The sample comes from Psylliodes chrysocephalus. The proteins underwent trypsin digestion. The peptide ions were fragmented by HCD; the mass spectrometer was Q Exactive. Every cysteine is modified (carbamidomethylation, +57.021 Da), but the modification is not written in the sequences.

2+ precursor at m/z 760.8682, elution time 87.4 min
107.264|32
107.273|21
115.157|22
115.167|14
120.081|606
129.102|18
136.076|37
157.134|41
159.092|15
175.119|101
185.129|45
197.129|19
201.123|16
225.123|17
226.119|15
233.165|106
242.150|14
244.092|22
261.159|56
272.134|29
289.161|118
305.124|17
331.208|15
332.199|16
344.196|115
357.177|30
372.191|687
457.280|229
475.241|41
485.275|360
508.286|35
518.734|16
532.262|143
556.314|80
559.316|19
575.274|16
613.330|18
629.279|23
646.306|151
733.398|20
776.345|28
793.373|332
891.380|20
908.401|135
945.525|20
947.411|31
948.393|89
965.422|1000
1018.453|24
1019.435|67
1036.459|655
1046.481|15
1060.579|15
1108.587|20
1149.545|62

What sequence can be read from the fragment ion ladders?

Neutral precursor mass: 1519.722 Da, from m/z 760.8682 at charge 2+.

Start at 19.018 (water plus a proton) and follow the y series from the C-terminus:
y1 175.119: +156.101 = R
y2 289.161: +114.042 = N
y3 475.241: +186.080 = W
y4 532.262: +57.021 = G
y5 646.306: +114.044 = N
y6 793.373: +147.067 = F
y7 908.401: +115.028 = D
y8 965.422: +57.021 = G
y9 1036.459: +71.037 = A
y10 1149.545: +113.086 = L/I
Intact peptide (MH+) less the final y ion: 371.18 = an unassigned stretch

b series, reading in from the N-terminus, initial value a proton (1.007):
b? 225.123: +224.116 = an unassigned stretch
b? 372.191: +147.068 = F
b? 485.275: +113.084 = L/I
b? 556.314: +71.039 = A
b? 613.330: +57.016 = G

Combined: (224.116 Da)FLAGDFNGWNR. These steps give only the mass of each gap. L is written for L/I.

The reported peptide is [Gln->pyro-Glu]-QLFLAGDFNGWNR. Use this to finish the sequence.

[Gln->pyro-Glu]-QL accounts for the 224.116 gap (calc. 224.116).
The whole peptide comes to 1519.721 Da, against 1519.722 measured.

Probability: 0.99
Matched peaks: 120.081 Imm-F; 157.134 int LA-CO; 159.092 Imm-W; 175.119 y1; 185.129 int LA; 197.129 a2; 225.123 b2; 233.165 int LF-CO; 242.150 int LAG; 244.092 int AGD; 261.159 int LF; 272.134 y2-NH3; 289.161 y2; 332.199 int FLA; 344.196 a3; 357.177 int LAGD; 372.191 b3; 457.280 a4; 475.241 y3; 485.275 b4; 518.734 y9++; 532.262 y4; 556.314 b5; 575.274 y10++; 613.330 b6; 629.279 y5-NH3; 646.306 y5; 776.345 y6-NH3; 793.373 y6; 891.380 y7-NH3; 908.401 y7; 947.411 y8-H2O; 948.393 y8-NH3; 965.422 y8; 1018.453 y9-H2O; 1019.435 y9-NH3; 1036.459 y9; 1149.545 y10